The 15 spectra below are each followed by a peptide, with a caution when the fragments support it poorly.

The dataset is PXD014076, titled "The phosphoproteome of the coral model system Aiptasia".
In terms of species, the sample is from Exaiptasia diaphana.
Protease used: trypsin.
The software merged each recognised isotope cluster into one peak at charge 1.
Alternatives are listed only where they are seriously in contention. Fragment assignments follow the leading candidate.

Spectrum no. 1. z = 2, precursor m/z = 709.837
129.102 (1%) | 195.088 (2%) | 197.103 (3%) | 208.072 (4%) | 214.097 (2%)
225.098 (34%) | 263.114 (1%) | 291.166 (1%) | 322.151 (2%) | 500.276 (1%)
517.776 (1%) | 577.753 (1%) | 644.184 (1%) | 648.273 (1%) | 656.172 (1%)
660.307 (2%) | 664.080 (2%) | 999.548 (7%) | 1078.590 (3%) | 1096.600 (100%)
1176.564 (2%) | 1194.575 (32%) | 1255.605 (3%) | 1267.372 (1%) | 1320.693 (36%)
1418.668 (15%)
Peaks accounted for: y11-98 = 1096.600; b2 = 225.098; y11 = 1194.575; p = 1418.668; y10-98 = 999.548; a2 = 197.103; y11-18 = 1176.564; b3 = 322.151; y10-98^2 = 500.276; y3 = 291.166; y1-18 = 129.102
Putative peptide: SHPPLSQTLS(ph)GSK
Confidence in the match: 40%
Next best: SHPPLS(ph)QTLSGSK, probability 30%; SHPPLSQT(ph)LSGSK, probability 15%

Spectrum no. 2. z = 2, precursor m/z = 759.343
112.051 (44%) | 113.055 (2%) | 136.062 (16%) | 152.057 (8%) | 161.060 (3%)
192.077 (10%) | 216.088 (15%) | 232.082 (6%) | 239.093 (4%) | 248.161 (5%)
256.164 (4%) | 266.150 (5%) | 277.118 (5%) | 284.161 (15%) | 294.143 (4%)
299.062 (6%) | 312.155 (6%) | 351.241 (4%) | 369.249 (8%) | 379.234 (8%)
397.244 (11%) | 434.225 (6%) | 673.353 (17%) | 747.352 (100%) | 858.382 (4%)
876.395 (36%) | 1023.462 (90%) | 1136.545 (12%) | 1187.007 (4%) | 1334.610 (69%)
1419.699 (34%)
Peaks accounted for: y7 = 747.352; y9 = 1023.462; y8 = 876.395; b6-98 = 673.353; b3-98 = 284.161; y10 = 1136.545; b4-98 = 397.244; y4 = 434.225; internal-FE = 277.118; y2 = 248.161; y8-18 = 858.382
Putative peptide: LS(ph)TIFEPSEGETK
Confidence in the match: 90%
Next best: LST(ph)IFEPSEGETK, probability 10%
Bonds covered: 6 of 12; Source protein: Sodium/hydrogen exchanger (A0A913XL07)

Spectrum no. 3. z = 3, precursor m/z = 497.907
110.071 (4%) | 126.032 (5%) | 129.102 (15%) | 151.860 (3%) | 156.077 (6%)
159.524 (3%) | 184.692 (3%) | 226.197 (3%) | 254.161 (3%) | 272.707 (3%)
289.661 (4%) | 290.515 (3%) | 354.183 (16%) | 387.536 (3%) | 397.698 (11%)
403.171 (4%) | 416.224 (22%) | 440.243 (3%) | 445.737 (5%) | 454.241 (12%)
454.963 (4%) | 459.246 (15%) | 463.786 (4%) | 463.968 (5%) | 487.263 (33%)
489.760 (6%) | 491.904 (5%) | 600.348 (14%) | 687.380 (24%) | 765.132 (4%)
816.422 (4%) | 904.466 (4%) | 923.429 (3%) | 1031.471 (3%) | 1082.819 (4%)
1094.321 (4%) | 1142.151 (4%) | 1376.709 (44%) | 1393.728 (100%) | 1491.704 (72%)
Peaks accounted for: p = 1491.704; y5 = 487.263; y7 = 687.380; y4 = 416.224; b6-98^2 = 354.183; y6 = 600.348; b8-98^2 = 454.241; b7-98^2 = 397.698; b9-98^2 = 489.760; p-18^3 = 491.904; b6^2 = 403.171; y8 = 816.422; immonium H = 110.071; b5-98^2 = 289.661; y2-18 = 254.161
Putative peptide: KS(ph)RSHESLAGSPR
Confidence in the match: 50%
Next best: KSRS(ph)HESLAGSPR, probability 40%
Source protein: PH domain-containing protein (A0A913Y751)

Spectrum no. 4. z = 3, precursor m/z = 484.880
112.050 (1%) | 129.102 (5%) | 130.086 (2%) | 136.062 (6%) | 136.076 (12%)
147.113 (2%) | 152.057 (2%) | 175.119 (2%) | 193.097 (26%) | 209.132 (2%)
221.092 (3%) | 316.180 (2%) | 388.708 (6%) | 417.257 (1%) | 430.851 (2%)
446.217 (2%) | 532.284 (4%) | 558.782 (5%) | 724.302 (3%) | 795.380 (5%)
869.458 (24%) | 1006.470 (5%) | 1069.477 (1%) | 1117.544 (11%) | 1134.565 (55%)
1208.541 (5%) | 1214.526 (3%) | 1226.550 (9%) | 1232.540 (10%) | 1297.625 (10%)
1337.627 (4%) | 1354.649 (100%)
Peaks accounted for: y9-98 = 1134.565; a2 = 193.097; immonium Y = 136.076; y10-98 = 1297.625; y9 = 1232.540; y1-18 = 129.102; b10-98 = 1208.541; y4 = 532.284; b2 = 221.092; b6-98 = 724.302; y9-18 = 1214.526; y1 = 147.113; y3^2 = 209.132; y5^2 = 316.180; y1-17 = 130.086; y3 = 417.257; y8 = 1069.477
Putative peptide: GYYRDS(ph)VDRNK
Confidence in the match: 98%
Bonds covered: 6 of 10; Source protein: SCP domain-containing protein (A0A913YQE2)

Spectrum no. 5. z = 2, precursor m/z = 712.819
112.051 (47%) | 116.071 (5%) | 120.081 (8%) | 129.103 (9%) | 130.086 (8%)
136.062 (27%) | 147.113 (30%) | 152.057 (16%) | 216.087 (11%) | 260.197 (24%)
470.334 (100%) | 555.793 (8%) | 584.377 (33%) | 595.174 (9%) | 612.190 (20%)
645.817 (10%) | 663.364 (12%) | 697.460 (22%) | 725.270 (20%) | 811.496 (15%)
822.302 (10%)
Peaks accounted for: y4 = 470.334; y5 = 584.377; y1 = 147.113; y2 = 260.197; y6 = 697.460; y7 = 811.496; y1-18 = 129.103; y10-98^2 = 555.793; y1-17 = 130.086
Putative peptide: ESDS(ph)DNLNPLLK
Confidence in the match: 75%
Next best: ES(ph)DSDNLNPLLK, probability 25%
Source protein: Ion transport domain-containing protein (A0A913XVP9)

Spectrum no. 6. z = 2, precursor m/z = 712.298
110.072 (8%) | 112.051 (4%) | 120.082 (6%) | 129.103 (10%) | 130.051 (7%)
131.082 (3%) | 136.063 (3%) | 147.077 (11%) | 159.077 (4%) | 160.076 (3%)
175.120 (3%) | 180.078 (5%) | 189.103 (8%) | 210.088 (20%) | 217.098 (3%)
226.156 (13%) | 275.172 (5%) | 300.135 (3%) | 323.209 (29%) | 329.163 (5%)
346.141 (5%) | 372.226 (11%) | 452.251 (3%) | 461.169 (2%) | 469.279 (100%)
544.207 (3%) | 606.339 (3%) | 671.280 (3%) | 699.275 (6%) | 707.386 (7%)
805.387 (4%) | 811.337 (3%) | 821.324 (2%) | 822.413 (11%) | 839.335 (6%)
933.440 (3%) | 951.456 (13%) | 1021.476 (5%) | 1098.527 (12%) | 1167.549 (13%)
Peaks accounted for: y4 = 469.279; internal-PPK = 323.209; y8 = 951.456; internal-PK = 226.156; y10-98 = 1167.549; y9 = 1098.527; y7 = 822.413; y1 = 147.077; y3 = 372.226; immonium H = 110.072; y1-17 = 130.051; y6 = 707.386; immonium F = 120.082; y2 = 275.172; y7-17 = 805.387; b2 = 159.077; y5 = 606.339; y8-18 = 933.440; a2 = 131.082; y4-17 = 452.251
Putative peptide: GTS(ph)FEDTHPPKQ
Confidence in the match: 95%
Bonds covered: 10 of 11; Source protein: FHA domain-containing protein (A0A913Y6Q2)

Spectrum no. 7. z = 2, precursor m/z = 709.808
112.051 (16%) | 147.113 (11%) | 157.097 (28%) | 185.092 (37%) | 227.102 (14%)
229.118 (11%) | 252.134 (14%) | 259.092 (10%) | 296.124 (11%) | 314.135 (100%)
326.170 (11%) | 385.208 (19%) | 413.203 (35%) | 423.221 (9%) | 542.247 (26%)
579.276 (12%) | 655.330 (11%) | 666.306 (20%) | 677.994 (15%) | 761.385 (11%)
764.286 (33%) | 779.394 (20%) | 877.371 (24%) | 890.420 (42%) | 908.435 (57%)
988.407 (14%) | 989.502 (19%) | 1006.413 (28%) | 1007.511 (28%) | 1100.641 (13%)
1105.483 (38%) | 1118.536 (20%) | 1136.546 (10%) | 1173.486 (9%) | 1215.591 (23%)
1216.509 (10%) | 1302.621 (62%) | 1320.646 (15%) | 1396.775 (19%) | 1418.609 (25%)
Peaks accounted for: b3 = 314.135; y8-98 = 908.435; y9 = 1105.483; b2 = 185.092; b4 = 413.203; y6 = 764.286; y8 = 1006.413; a2 = 157.097; y9-98 = 1007.511; b5 = 542.247; p = 1418.609; y7 = 877.371; y7-98 = 779.394; y6-98 = 666.306; a4 = 385.208; internal-PE = 227.102; y8-18 = 988.407; y5-98 = 579.276; y1 = 147.113; internal-PEV = 326.170; b3-18 = 296.124; b6 = 655.330; internal-EV = 229.118; y10-18 = 1216.509; y10-98 = 1136.546; y3 = 423.221
Putative peptide: SPEVELSSS(ph)FEK
Confidence in the match: 55%
Next best: SPEVELSS(ph)SFEK, probability 40%
Source protein: RH2 domain-containing protein (A0A913WR17)

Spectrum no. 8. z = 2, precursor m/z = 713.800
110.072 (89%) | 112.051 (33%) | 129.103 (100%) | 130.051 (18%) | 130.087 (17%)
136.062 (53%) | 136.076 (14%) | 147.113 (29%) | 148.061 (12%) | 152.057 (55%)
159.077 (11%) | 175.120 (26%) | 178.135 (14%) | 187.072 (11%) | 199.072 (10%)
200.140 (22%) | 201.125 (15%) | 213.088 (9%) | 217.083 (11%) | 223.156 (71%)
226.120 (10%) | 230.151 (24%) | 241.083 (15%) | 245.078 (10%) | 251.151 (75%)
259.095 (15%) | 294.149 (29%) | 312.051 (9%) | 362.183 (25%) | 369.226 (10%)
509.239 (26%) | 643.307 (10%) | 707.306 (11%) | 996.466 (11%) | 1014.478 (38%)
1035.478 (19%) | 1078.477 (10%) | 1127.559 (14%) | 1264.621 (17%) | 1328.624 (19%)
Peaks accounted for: y1-18 = 129.103; immonium H = 110.072; b2 = 251.151; a2 = 223.156; y2 = 294.149; y1 = 147.113; b4 = 509.239; b3-18 = 362.183; y2-64 = 230.151; b10-98 = 1035.478; y1-17 = 130.087; y7-98 = 707.306; y10-98 = 1078.477
Putative peptide: HLEELS(ph)ASADM(ox)K
Confidence in the match: 55%
Next best: HLEELSAS(ph)ADM(ox)K, probability 35%
Source protein: CWH43-like N-terminal domain-containing protein (A0A913XCU4)

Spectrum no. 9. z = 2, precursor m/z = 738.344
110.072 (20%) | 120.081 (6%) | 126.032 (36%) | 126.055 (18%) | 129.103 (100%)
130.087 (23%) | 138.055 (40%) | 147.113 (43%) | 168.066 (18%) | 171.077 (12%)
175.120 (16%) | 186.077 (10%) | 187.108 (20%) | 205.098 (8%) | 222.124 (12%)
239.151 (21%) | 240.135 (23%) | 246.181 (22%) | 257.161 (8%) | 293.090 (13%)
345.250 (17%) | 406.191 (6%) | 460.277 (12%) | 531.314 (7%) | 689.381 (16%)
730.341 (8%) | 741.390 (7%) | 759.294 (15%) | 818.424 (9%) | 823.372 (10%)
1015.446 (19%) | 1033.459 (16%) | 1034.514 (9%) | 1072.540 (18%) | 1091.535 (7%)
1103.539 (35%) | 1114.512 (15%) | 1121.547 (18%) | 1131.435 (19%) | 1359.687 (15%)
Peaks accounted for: y1-18 = 129.103; y1 = 147.113; y1-17 = 130.087; b2-17 = 240.135; y2 = 246.181; b2-18 = 239.151; b10 = 1131.435; y11-98 = 1121.547; y3 = 345.250; b10-98 = 1033.459; y7 = 689.381; y4 = 460.277; y8 = 818.424; y10-98 = 1034.514; b2 = 257.161; y5 = 531.314; immonium F = 120.081
Putative peptide: KQSS(ph)FESAADVVK
Confidence in the match: 70%
Next best: KQS(ph)SFESAADVVK, probability 25%
Source protein: Uncharacterized protein (A0A913YSY7)

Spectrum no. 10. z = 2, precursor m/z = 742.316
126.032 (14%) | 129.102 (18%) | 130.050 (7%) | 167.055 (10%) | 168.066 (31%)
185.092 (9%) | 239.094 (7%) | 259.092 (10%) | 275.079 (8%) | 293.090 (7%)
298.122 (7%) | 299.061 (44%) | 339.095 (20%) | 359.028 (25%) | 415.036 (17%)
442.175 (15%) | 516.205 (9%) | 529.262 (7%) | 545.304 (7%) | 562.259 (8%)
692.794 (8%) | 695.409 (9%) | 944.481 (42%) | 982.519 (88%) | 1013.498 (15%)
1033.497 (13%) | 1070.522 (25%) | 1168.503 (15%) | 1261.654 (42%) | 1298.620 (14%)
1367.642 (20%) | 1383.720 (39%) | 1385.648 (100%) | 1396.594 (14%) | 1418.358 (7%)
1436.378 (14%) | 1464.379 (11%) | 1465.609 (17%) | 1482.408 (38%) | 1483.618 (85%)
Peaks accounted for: p = 1483.618; y9 = 944.481; y11-98 = 1070.522; y10-98 = 1013.498; b5-98 = 442.175; y11 = 1168.503; y13 = 1396.594; y13-98 = 1298.620; b2 = 185.092; y5 = 545.304; b3-18 = 298.122
Putative peptide: SPMGS(ph)PTNSPTATR
Confidence in the match: 90%
Bonds covered: 5 of 13; Source protein: guanylate cyclase (A0A913YRJ0)

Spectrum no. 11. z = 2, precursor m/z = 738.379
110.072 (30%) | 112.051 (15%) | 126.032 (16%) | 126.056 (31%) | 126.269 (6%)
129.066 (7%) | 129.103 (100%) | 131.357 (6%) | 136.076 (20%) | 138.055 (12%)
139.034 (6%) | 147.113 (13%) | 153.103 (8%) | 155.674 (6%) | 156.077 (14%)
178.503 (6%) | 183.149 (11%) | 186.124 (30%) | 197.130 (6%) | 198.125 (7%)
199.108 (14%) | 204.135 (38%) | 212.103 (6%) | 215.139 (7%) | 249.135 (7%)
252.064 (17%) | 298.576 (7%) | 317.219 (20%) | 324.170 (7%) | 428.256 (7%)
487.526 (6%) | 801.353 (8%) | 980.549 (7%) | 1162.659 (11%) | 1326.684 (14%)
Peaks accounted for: y1-18 = 129.103; y2 = 204.135; y2-18 = 186.124; immonium Y = 136.076; y3 = 317.219; b2-17 = 199.108; y1 = 147.113; y11-98 = 1162.659; y9 = 980.549; y4-17 = 428.256; b2-18 = 198.125
Putative peptide: KSS(ph)LSYLTAQIGK
Confidence in the match: 50%
Next best: KS(ph)SLSYLTAQIGK, probability 25%; KSSLS(ph)YLTAQIGK, probability 10%
Source protein: Dynactin subunit 4 (A0A913XEN0)

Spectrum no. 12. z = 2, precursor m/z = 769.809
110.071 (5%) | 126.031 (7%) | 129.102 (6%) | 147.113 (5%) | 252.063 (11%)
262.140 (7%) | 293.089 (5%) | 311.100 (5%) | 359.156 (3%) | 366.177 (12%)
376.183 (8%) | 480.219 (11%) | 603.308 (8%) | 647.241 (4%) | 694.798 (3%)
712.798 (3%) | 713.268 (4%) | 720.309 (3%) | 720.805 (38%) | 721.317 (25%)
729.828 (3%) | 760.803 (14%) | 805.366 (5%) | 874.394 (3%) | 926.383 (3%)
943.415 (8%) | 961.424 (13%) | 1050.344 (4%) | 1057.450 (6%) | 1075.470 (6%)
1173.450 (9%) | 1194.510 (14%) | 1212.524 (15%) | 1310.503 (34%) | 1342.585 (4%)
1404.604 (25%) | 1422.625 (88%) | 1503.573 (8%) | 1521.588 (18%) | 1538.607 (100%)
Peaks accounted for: p = 1538.607; y11 = 1310.503; y11-98 = 1212.524; p-18^2 = 760.803; y9-98 = 961.424; b3 = 366.177; b4 = 480.219; y10 = 1173.450; y3 = 376.183; y5 = 603.308; y2 = 262.140; y1-18 = 129.102; y10-98 = 1075.470; y1 = 147.113; y7 = 805.366; immonium H = 110.071; b9 = 1050.344; y12^2 = 713.268; y11-17^2 = 647.241; y3-17 = 359.156; y8-98 = 874.394
Putative peptide: LDHNSS(ph)SDNLNDK
Confidence in the match: 60%
Next best: LDHNS(ph)SSDNLNDK, probability 30%; LDHNSSS(ph)DNLNDK, probability 5%

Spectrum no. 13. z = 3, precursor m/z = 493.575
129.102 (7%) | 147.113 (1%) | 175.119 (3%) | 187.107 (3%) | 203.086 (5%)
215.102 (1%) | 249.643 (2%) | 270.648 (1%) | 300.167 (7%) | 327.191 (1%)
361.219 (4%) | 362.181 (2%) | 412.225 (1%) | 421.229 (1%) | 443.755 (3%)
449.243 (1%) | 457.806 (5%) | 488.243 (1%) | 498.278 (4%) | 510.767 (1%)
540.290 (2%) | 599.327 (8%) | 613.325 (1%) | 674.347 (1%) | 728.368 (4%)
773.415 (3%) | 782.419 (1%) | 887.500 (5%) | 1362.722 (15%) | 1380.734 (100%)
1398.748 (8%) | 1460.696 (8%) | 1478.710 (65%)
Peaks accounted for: p = 1478.710; y5 = 599.327; y5^2 = 300.167; y4 = 498.278; y3 = 361.219; y6 = 728.368; y1 = 175.119; y4^2 = 249.643; b5-98 = 540.290; b6-98^2 = 327.191; b5-98^2 = 270.648; b9-98^2 = 510.767; y7^2 = 421.229; b7-98 = 782.419; y7-18^2 = 412.225
Putative peptide: RGS(ph)KEIETHSVR
Confidence in the match: 90%
Bonds covered: 6 of 11; Source protein: Uncharacterized protein (A0A913YE48)

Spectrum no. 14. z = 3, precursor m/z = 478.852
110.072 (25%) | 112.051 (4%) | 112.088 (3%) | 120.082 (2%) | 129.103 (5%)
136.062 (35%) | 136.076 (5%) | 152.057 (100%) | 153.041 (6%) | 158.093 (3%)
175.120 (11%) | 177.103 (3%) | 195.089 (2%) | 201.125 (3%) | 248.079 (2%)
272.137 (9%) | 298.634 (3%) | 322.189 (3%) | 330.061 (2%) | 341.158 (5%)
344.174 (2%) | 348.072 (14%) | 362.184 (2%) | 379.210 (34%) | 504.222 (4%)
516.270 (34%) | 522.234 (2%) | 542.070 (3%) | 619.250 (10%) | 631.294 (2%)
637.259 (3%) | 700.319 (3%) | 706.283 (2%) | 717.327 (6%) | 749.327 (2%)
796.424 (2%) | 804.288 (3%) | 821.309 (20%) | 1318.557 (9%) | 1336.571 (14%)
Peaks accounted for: y4 = 516.270; y3 = 379.210; immonium H = 110.072; b7-98 = 821.309; y1 = 175.120; b5-18 = 619.250; b2 = 272.137; b3-18 = 341.158; immonium Y = 136.076; b4-18 = 504.222; b5 = 637.259; y1-17 = 158.093; y6-98 = 700.319; immonium R-17 = 112.088; y2 = 322.189; b6-98 = 706.283; b4 = 522.234; y5 = 631.294; immonium F = 120.082; internal-HG = 195.089; y3-17 = 362.184
Putative peptide: RDSYDS(ph)DHGFR
Confidence in the match: 90%
Next best: RDS(ph)YDSDHGFR, probability 10%
Bonds covered: 8 of 10; Source protein: Amyloid-beta A4 precursor protein-binding family A member 2-like (A0A913XID5)

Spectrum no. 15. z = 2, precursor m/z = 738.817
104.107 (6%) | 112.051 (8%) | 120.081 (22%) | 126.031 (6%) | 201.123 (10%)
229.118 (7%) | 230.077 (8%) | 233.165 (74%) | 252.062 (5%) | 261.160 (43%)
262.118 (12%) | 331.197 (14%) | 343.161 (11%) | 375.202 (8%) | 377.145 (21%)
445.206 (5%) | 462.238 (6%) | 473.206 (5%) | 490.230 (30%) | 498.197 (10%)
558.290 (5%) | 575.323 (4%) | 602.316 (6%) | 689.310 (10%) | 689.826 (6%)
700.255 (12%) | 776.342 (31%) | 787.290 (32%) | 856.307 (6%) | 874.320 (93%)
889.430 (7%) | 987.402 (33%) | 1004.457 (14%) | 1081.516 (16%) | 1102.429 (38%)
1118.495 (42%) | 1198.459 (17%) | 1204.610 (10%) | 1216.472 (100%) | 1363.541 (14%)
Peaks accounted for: y11 = 1216.472; y8 = 874.320; a2 = 233.165; b2 = 261.160; y11-98 = 1118.495; y10 = 1102.429; y9 = 987.402; y7 = 787.290; y8-98 = 776.342; b4 = 490.230; immonium F = 120.081; internal-FND = 377.145; y11-18 = 1198.459; y10-98 = 1004.457; y3 = 331.197; y12 = 1363.541; internal-FN = 262.118; y6 = 700.255; internal-NDL = 343.161; internal-LS = 201.123; y7-98 = 689.310; y4 = 498.197; b3 = 375.202; internal-ND = 230.077; y9-98 = 889.430; internal-DL = 229.118; y8-18 = 856.307; p-98^2 = 689.826; b4-17 = 473.206
Putative peptide: IFNDLSSSDS(ph)PSK
Confidence in the match: 95%
Bonds covered: 9 of 12